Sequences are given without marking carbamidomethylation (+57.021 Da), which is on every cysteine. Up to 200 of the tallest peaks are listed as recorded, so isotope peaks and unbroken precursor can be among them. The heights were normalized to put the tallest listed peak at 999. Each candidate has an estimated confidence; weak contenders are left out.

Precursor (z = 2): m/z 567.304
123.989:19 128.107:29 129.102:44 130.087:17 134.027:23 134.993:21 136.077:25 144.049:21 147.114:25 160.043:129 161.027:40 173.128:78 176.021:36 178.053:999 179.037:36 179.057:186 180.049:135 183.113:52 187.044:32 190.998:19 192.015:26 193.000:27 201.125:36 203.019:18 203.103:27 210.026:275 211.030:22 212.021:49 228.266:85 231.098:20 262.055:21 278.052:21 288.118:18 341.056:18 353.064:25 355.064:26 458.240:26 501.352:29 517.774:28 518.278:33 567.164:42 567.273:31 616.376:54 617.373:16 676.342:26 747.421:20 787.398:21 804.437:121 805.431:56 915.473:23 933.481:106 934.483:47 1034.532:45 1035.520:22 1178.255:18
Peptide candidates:
* VTEGMDVVRK, secure, 99%
Matched intensity: 23%; Precursor neutral mass: 1132.593 Da
Assignments: 129.102: y(1)-H2O, 130.087: y(1)-NH3, 147.114: y(1), 173.128: a(2), 183.113: b(2)-H2O, 201.125: b(2), 288.118: int TEG, 458.240: y(8)-H2O²⁺, 501.352: y(4), 517.774: y(9)²⁺, 518.278: y(9)²⁺ M+1, 616.376: y(5), 747.421: y(6), 804.437: y(7), 915.473: y(8)-H2O, 933.481: y(8), 934.483: y(8) M+1, 1034.532: y(9)

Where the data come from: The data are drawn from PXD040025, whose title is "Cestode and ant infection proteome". Sample: Temnothorax nylanderi. Protease for the digest: trypsin. Fragment spectra were generated by HCD and measured on Q Exactive HF.